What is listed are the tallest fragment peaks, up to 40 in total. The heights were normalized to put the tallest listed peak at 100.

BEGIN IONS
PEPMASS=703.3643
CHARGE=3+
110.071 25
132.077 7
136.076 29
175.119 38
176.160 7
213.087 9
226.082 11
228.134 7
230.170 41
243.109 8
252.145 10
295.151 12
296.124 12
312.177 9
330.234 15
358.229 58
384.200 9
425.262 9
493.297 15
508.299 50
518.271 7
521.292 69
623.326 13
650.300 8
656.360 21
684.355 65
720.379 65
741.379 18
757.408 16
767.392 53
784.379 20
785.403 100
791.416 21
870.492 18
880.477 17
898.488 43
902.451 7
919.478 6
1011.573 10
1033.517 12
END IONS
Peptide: [TMT6plex]-QYYTLLNQAPDM[Oxidation]LHR (prob. 0.99)
Modified residues: a TMT 6/10/11-plex tag on the N-terminus and oxidation on M12
Chemical formula: C91[13C]4H147N24[15N]O27S
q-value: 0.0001
Protein's organism: Homo sapiens
Order not fixed by the main ion series: N7-A9, P10-M12
Fragment assignments: 110.071: Imm-H, 136.076: Imm-Y, 175.119: y1, 213.087: internal PD, 228.134: internal LN, 230.170: whole tag, 243.109: internal NQ, 295.151: y2-NH3, 312.177: y2, 330.234: a1, 358.229: b1, 425.262: y3, 493.297: a2, 508.299: y4-CH4SO, 521.292: b2, 623.326: y5-CH4SO, 656.360: a3, 684.355: b3, 720.379: y6-CH4SO, 757.408: a4, 767.392: b4-H2O, 784.379: y6, 785.403: b4, 791.416: y7-CH4SO, 870.492: a5, 880.477: b5-H2O, 898.488: b5, 919.478: y8-CH4SO, 1011.573: b6, 1033.517: y9-CH4SO

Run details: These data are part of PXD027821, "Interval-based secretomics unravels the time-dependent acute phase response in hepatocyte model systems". Source organism: Homo sapiens. Experimental condition: material: secretome (cell culture supernatant). The peptides result from digestion with trypsin. The mass spectrometer used for acquisition was Q Exactive.